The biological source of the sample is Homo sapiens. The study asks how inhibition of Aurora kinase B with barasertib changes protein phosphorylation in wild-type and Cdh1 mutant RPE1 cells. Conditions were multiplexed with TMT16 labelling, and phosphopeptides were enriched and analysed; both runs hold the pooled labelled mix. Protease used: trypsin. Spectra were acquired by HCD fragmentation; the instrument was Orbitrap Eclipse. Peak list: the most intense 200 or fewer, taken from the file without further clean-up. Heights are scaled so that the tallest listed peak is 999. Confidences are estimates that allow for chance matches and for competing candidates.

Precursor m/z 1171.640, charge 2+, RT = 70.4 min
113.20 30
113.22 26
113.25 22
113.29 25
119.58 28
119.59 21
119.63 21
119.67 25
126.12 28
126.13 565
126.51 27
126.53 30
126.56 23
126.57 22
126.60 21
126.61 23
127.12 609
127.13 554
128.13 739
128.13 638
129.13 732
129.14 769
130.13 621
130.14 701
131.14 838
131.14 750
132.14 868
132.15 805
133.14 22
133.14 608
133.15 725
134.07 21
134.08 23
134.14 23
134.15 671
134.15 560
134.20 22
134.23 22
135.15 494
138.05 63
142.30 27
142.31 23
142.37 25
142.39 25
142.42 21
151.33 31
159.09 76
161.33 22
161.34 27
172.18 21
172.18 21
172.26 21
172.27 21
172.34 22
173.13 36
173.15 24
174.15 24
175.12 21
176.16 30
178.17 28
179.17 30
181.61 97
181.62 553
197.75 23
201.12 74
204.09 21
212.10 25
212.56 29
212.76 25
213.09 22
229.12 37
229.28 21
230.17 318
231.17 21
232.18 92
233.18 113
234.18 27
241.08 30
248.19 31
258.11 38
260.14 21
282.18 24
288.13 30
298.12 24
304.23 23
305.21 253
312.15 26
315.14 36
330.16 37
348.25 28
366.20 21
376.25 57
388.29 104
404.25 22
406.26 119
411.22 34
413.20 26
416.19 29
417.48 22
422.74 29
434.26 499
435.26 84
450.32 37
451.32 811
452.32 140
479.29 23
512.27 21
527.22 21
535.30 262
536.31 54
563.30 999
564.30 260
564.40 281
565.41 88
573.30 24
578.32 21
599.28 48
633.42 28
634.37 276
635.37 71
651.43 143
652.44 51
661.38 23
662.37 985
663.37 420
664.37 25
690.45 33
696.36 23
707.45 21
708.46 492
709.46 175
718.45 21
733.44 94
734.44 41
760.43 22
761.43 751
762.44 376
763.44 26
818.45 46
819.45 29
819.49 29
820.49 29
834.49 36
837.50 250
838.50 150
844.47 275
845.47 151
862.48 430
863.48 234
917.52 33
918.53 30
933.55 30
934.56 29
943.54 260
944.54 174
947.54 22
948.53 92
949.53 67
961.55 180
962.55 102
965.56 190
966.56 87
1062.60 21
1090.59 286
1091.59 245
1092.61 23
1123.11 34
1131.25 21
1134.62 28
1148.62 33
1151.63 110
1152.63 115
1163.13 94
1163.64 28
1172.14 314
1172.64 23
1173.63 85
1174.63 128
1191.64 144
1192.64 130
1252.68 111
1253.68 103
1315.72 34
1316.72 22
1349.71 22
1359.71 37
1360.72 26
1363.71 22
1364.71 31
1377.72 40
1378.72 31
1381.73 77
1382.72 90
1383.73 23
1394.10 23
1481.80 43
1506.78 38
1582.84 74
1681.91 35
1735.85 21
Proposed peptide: [+304.2071]-EEVVTVETWQEGSLK[+304.2071]
Reliability: 99%
Calculated monoisotopic mass: 2341.2662 Da; Explained intensity: 86%; Backbone bonds with an ion: 14 of 14; Source protein: Glutathione S-transferase P (GSTP1, P09211); Observed mass: 2341.265 Da; Order not shown by the fragments: none
Marked peaks: 126.12 reporter ion; 126.13 reporter ion; 127.12 reporter ion; 127.13 reporter ion; 128.13 reporter ion; 128.13 reporter ion; 129.13 reporter ion; 129.14 reporter ion; 130.13 reporter ion; 130.14 reporter ion; 131.14 reporter ion; 131.14 reporter ion; 132.14 reporter ion; 132.15 reporter ion; 133.14 reporter ion; 133.14 reporter ion; 133.15 reporter ion; 134.15 reporter ion; 134.15 reporter ion; 135.15 reporter ion; 159.09 imm W; 173.13 internal VT-CO; 201.12 internal VT; 229.12 internal EV; 258.11 internal QE; 260.14 internal TW-CO; 288.13 internal TW; 305.21 intact tag; 312.15 internal TVE-H2O; 315.14 internal WQ; 330.16 internal TVE; 406.26 a1; 416.19 internal TWQ; 434.26 b1; 435.26 b1 isotope; 451.32 y1; 452.32 y1 isotope; 535.30 a2; 536.31 a2 isotope; 563.30 b2; 564.30 b2 isotope; 564.40 y2; 565.41 y2 isotope; 633.42 y3-H2O; 634.37 a3; 635.37 a3 isotope; 651.43 y3; 652.44 y3 isotope; 662.37 b3; 663.37 b3 isotope; 664.37 b3 2nd isotope; 690.45 y4-H2O; 708.46 y4; 709.46 y4 isotope; 733.44 a4; 734.44 a4 isotope; 761.43 b4; 762.44 b4 isotope; 763.44 b4 2nd isotope; 819.49 y5-H2O; 834.49 a5; 837.50 y5; 838.50 y5 isotope; 844.47 b5-H2O; 845.47 b5-H2O isotope; 862.48 b5; 863.48 b5 isotope; 933.55 a6; 934.56 a6 isotope; 943.54 b6-H2O; 944.54 b6-H2O isotope; 947.54 y6-H2O; 948.53 y6-NH3; 949.53 y6-NH3 isotope; 961.55 b6; 962.55 b6 isotope; 965.56 y6; 966.56 y6 isotope; 1062.60 a7; 1090.59 b7; 1091.59 b7 isotope; 1151.63 y7; 1152.63 y7 isotope; 1163.13 precursor-NH3^2; 1163.64 a8; 1173.63 b8-H2O; 1191.64 b8; 1192.64 b8 isotope; 1252.68 y8; 1253.68 y8 isotope; 1359.71 b9-H2O; 1360.72 b9-H2O isotope; 1363.71 y9-H2O; 1364.71 y9-NH3; 1377.72 b9; 1378.72 b9 isotope; 1381.73 y9; 1382.72 y9 isotope; 1383.73 y9 2nd isotope